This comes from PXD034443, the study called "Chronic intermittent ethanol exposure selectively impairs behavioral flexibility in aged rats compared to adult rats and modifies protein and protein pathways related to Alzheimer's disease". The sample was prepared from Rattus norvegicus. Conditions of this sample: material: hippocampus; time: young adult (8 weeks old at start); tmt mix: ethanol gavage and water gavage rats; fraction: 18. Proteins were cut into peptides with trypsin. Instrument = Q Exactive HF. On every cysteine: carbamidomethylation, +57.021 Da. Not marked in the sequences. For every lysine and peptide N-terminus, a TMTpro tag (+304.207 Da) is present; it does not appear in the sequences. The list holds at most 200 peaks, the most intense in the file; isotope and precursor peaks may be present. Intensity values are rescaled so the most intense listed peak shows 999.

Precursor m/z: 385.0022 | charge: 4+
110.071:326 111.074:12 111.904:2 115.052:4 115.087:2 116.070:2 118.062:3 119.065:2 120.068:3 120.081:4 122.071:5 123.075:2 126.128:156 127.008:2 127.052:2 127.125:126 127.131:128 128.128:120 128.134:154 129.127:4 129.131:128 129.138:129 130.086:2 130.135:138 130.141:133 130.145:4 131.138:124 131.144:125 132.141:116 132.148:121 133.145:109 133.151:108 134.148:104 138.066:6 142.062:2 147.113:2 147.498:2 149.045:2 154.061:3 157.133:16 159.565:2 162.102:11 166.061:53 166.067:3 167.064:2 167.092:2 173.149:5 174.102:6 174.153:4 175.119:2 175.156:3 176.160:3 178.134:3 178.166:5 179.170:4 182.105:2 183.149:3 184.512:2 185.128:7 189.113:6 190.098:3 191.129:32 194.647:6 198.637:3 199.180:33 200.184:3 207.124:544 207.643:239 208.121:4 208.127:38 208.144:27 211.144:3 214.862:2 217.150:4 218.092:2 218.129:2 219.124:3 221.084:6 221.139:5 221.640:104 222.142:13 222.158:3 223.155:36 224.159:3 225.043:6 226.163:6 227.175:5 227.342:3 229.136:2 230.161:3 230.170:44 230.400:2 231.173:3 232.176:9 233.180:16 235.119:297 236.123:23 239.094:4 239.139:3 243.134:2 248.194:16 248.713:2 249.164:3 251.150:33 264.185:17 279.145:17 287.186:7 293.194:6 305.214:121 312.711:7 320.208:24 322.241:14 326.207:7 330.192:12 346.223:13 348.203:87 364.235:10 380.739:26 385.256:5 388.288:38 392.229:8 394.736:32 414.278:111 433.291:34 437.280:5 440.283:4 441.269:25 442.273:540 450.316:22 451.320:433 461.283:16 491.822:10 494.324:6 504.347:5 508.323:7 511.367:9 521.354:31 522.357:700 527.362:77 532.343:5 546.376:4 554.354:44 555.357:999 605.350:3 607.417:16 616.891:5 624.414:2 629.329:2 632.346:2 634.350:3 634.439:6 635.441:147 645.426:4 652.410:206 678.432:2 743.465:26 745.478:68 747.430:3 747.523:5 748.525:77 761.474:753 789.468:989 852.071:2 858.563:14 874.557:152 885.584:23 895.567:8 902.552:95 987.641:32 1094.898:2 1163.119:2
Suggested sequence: HLPHLIAK [0.85]; else HLPHLLAK [0.15]
The sequence fits with Ile and with Leu.
Mods: only the fixed ones; Formula: C60[13C]14H123N15[15N]4O15; Calculated mass: 1535.9797 Da; Explained intensity: 88%; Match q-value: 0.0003; Stretches of unproven order: none
Fragment annotation (best match): 451.320 [y1]; 226.163 [y1++]; 522.357 [y2]; 635.441 [y3]; 748.525 [y4]; 885.584 [y5]; 491.822 [y6++]; 442.273 [b1]; 221.640 [b1++]; 555.357 [b2]; 652.410 [b3]; 789.468 [b4]; 902.552 [b5]; 508.323 [b6++]; 504.347 [y2-H2O]; 414.278 [a1]; 527.362 [a2]; 624.414 [a3]; 761.474 [a4]; 874.557 [a5]; 157.133 [internal IA-CO]; 183.149 [internal LP-CO]; 185.128 [internal IA]; 199.180 [internal LI-CO]; 207.124 [internal PH-CO]; 211.144 [internal LP]; 223.155 [internal HL-CO]; 227.175 [internal LI]; 235.119 [internal PH]; 251.150 [internal HL]; 348.203 [internal LPH]; 364.235 [internal HLI]; 110.071 [immonium H]; 305.214 [whole tag]; 126.128 [reporter ion]; 127.125 [reporter ion]; 127.131 [reporter ion]; 128.128 [reporter ion]; 128.134 [reporter ion]; 129.127 [reporter ion]; 129.131 [reporter ion]; 129.138 [reporter ion]; 130.135 [reporter ion]; 130.141 [reporter ion]; 130.145 [reporter ion]; 131.138 [reporter ion]; 131.144 [reporter ion]; 132.141 [reporter ion]; 132.148 [reporter ion]; 133.145 [reporter ion]; 133.151 [reporter ion]; 134.148 [reporter ion]; 111.074 [immonium H 13C]; 200.184 [internal LI-CO 13C]; 208.127 [internal PH-CO 13C]; 222.142 [b1++ 13C]; 224.159 [internal HL-CO 13C]; 236.123 [internal PH 13C]